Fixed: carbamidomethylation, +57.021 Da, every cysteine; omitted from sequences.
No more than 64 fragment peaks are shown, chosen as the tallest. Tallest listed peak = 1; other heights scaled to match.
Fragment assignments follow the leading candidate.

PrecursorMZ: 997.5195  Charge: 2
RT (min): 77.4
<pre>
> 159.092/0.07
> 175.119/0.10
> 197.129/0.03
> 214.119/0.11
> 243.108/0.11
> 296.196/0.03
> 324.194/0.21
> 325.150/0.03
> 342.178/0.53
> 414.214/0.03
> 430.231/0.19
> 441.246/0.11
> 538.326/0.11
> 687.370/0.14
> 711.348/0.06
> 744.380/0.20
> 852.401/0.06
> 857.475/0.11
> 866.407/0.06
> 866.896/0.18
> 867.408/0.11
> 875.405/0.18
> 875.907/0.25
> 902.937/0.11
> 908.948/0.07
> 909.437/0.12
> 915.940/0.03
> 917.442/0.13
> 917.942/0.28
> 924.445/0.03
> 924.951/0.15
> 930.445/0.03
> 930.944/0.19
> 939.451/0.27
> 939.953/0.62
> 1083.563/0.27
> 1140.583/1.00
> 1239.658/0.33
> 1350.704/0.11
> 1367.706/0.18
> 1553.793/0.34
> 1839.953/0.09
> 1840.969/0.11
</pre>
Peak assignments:
Imm-W 159.092
y1 175.119
b2 214.119
int. NQ 243.108
b3-NH3 325.150
b3 342.178
int. QVW 414.214
b4 441.246
y8 744.380
y9 857.475
y11 1083.563
y12 1140.583
y13 1239.658
y14 1367.706
y15 1553.793
Best match: VNQVWQVGPELGPGGMIGR (99%)
PTMs: none | Chemical formula: C88H140N26O25S | Monoisotopic mass: 1993.0204 Da | Mass error: +2.0 ppm | Bond coverage: 10 of 18 | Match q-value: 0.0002 | Observed mass: 1993.024 Da | Residues the ladder does not order: V1-N2, P9-E10, G12-G18

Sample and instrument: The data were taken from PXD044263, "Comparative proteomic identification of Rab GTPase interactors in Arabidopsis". Taxon: Arabidopsis thaliana. Sample conditions: strain: Col-0; material: roots; treatment: naphthyl acetic acid; dose: 5 µM; time: 3 days after treatment (17 days growth); medium: 0.3x Murashige and Skoog, 1% sucrose, liquid; extract: anti-GFP co-immunoprecipitation of crosslinked microsomes. For digestion, trypsin was used. Acquired on Q Exactive.